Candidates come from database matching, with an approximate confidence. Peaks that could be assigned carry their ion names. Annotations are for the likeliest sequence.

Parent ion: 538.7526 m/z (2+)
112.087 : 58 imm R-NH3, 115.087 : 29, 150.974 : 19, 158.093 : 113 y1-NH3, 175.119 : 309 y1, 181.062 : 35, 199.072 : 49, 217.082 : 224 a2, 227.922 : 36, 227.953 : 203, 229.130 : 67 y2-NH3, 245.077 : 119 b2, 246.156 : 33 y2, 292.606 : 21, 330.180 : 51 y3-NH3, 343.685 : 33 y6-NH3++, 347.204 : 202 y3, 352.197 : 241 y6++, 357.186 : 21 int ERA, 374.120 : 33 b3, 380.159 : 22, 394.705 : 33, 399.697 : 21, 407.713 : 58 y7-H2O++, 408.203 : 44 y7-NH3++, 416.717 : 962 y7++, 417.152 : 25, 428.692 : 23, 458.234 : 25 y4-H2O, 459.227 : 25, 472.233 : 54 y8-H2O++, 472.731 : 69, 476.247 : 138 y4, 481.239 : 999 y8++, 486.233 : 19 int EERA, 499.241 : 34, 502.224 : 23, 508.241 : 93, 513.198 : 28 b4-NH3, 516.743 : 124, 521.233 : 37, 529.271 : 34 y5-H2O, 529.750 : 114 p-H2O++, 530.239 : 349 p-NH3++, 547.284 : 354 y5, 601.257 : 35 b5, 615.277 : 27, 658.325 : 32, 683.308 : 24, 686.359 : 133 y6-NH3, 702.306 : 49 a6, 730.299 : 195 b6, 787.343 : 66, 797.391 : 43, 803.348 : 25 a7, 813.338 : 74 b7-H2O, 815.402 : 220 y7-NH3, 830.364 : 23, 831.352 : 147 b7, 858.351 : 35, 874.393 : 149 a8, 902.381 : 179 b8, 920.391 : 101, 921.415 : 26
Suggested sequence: DEERAETAR
ID confidence: confident
Precursor mass error: +1.1 ppm | Explained intensity: 82% | Bond coverage: 8 of 8

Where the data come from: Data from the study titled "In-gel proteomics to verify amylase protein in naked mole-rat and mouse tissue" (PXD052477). The study covers Mus musculus and Heterocephalus glaber. Sample conditions: extract: in-gel tryptic digest. Proteolysis was carried out with trypsin. The instrument was Orbitrap Exploris 480, and the fragmentation method was HCD.